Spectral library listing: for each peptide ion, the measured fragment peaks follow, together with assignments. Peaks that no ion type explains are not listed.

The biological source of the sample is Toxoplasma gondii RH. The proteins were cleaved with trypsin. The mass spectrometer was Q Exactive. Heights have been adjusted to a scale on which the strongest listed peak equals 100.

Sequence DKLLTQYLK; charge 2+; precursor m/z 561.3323
84.044[10%] = Q-NH3 immonium
84.081[50%] = K-NH3 immonium
86.097[70%] = L/I immonium
101.071[7%] = Q immonium
129.102[100%] = y1-H2O
130.087[13%] = y1-NH3
136.077[12%] = Y immonium
147.113[18%] = y1
226.119[26%] = b2-H2O
244.129[14%] = b2
260.199[7%] = y2
325.190[6%] = int(LTQ-H2O)
339.205[9%] = b3-H2O
343.200[6%] = int(LTQ)
357.216[9%] = b3
393.177[7%] = int(TQY)
423.259[11%] = y3
506.262[7%] = int(LTQY)
652.370[12%] = y5
765.453[15%] = y6
878.545[12%] = y7
Confidence in the match: almost certain, 99%

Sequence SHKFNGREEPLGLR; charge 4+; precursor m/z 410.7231
120.081[21%] = F immonium
143.118[22%] = int(LG-CO)
158.093[19%] = y1-NH3
171.113[3%] = int(LG)
175.119[72%] = y1
197.104[10%] = a2
225.099[53%] = b2
271.178[4%] = y2-NH3
288.204[21%] = y2
345.225[100%] = y3
362.511[13%] = b9+++
394.858[4%] = b10+++
458.312[21%] = y4
500.260[7%] = b4
543.260[25%] = b9++
Confidence in the match: almost certain, 99%

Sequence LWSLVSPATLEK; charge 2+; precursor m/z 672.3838
129.102[20%] = y1-H2O
130.086[6%] = y1-NH3
141.102[100%] = int(PA-CO)
147.113[10%] = y1
159.092[29%] = W immonium
169.098[8%] = int(PA)
173.128[8%] = int(SL-CO)
187.108[5%] = int(VS)
197.129[4%] = int(TL-H2O)
201.123[10%] = int(SL)
215.140[6%] = int(TL)
252.135[17%] = int(PAT-H2O)
258.145[10%] = y2-H2O
270.145[18%] = int(PAT)
272.176[51%] = a2
276.156[7%] = y2
300.168[38%] = b2
357.175[8%] = int(SPAT)
369.192[25%] = b3-H2O
383.230[6%] = int(PATL)
387.202[18%] = b3
389.240[9%] = y3
482.278[6%] = b4-H2O
490.286[15%] = y4
512.272[9%] = int(PATLE)
640.365[5%] = y6-H2O
658.378[45%] = y6
727.396[6%] = y7-H2O
745.411[48%] = y7
844.477[22%] = y8
1026.575[2%] = y10-H2O
1044.596[35%] = y10
Confidence in the match: almost certain, 99%